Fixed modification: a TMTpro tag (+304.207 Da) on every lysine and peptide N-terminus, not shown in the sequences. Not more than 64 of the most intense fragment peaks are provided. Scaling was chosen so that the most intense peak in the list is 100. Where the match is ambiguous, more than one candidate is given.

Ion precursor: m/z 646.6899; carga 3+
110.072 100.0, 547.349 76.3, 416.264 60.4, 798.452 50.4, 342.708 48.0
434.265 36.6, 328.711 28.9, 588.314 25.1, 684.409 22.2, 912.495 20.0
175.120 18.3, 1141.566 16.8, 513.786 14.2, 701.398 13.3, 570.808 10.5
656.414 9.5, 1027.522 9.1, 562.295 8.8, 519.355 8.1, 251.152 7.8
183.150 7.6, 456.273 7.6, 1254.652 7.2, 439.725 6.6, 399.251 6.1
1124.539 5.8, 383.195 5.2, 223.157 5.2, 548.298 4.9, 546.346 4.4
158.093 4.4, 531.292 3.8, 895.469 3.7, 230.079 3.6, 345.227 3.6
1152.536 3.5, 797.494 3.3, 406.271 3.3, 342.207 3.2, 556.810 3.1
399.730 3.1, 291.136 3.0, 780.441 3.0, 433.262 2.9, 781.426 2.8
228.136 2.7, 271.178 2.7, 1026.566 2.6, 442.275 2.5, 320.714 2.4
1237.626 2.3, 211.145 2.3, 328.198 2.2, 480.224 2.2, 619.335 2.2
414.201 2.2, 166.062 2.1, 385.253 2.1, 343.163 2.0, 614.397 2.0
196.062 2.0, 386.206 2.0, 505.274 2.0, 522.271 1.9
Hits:
1. LEAMYEVIDQGPIR 0.90
Modified residues: only the fixed ones
Monoisotopic mass: 1937.0253 Da
Error: +11.6 ppm
Explained intensity: 29%
Backbone bonds with an ion: 4 of 13
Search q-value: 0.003
Source protein: Coiled-coil domain-containing protein 80 (Ccdc80, Q8R2G6)
Location: 254-267
Observed mass: 1937.048 Da
Order not fixed by the main ion series: L1-E2, A3-Y5, E6-V7, I8-I13
Labelled peaks:
158.093	y1-17
175.120	y1
271.178	y2-17
342.207	int EVI
399.730	y7^2
414.201	int IDQG
505.274	y9-17^2
513.786	y9^2
519.355	a2
547.349	b2
780.441	y7-18
781.426	y7-17
798.452	y7
912.495	b5
1026.566	y9

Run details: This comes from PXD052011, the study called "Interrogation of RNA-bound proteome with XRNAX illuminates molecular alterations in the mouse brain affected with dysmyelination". Material from Mus musculus was analysed. Sample details: material: whole brain. Protease used: trypsin. The mass spectrometer used was Q Exactive HF-X, with HCD as the fragmentation method.